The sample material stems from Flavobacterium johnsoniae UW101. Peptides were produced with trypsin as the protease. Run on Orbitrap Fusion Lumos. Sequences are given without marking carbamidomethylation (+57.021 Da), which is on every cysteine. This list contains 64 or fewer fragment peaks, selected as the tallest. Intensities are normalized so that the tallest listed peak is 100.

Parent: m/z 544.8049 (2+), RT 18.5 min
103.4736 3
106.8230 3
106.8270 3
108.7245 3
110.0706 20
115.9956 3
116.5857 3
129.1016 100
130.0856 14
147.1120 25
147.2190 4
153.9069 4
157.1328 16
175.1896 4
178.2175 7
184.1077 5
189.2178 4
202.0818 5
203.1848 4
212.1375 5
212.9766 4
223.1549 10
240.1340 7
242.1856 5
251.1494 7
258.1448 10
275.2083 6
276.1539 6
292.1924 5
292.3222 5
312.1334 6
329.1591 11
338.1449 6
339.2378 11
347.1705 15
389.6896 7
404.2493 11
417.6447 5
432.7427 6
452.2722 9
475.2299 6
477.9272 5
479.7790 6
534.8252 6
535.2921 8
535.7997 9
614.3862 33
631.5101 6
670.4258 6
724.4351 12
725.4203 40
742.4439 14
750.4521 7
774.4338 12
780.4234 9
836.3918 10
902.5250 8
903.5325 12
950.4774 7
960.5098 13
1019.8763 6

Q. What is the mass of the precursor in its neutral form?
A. 1087.595 Da; that is (m/z − 1.00728) times 2.

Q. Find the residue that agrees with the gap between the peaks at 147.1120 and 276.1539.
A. For a gap of 129.0419, the match is glutamate (E), with residue mass 129.0426.

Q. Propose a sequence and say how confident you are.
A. KW(diox)QPLKEK
Reliability: highly likely

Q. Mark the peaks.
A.
y1-H2O 129.1016
y6-NH3 725.4203
y5 614.3862
y1 147.1120
b2 347.1705
y6 742.4439
y1-NH3 130.0856
y7 960.5098
y6-H2O 724.4351
y3 404.2493
internal PLK 339.2378
b2-H2O 329.1591
y2-H2O 258.1448
parent-H2O++ 535.7997
y2 276.1539
b3 475.2299